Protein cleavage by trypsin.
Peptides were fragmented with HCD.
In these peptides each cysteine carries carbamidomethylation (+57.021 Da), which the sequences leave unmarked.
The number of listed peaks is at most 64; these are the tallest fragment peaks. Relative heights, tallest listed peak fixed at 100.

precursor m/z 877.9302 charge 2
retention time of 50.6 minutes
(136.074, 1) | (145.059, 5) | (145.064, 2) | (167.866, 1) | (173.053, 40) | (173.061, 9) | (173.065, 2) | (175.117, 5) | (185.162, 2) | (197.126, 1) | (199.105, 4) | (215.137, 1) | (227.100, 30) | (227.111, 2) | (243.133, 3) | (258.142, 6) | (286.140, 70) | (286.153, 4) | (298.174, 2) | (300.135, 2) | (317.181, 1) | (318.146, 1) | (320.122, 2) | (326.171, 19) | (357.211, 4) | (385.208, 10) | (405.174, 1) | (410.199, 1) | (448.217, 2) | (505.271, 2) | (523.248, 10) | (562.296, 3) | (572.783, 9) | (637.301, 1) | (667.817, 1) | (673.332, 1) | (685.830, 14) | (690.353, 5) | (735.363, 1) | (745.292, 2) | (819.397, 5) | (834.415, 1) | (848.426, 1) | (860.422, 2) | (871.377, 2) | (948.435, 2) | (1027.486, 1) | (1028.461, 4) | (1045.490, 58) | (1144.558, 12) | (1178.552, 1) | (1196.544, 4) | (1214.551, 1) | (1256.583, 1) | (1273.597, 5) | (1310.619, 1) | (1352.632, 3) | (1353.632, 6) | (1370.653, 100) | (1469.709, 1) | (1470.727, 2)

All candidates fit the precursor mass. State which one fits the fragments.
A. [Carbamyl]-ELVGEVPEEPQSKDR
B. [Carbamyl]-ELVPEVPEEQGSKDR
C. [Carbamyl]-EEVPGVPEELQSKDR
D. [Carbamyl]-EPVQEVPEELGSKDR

Candidate B.

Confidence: secure
Labelled peaks:
| m/z | ion |
|---|---|
| 145.059 | a1 |
| 173.053 | b1 |
| 175.117 | y1 |
| 199.105 | internal PE-CO |
| 227.100 | internal PE |
| 258.142 | a2 |
| 286.140 | b2 |
| 326.171 | internal VPE |
| 357.211 | a3 |
| 385.208 | b3 |
| 410.199 | y7 2+ |
| 505.271 | y4 |
| 523.248 | y9 2+ |
| 562.296 | y5 |
| 572.783 | y10 2+ |
| 637.301 | y11 2+ |
| 673.332 | y6-NH3 |
| 685.830 | y12 2+ |
| 690.353 | y6 |
| 735.363 | y13 2+ |
| 819.397 | y7 |
| 948.435 | y8 |
| 1027.486 | y9-H2O |
| 1028.461 | y9-NH3 |
| 1045.490 | y9 |
| 1144.558 | y10 |
| 1256.583 | y11-NH3 |
| 1273.597 | y11 |
| 1352.632 | y12-H2O |
| 1353.632 | y12-NH3 |
| 1370.653 | y12 |
| 1469.709 | y13 |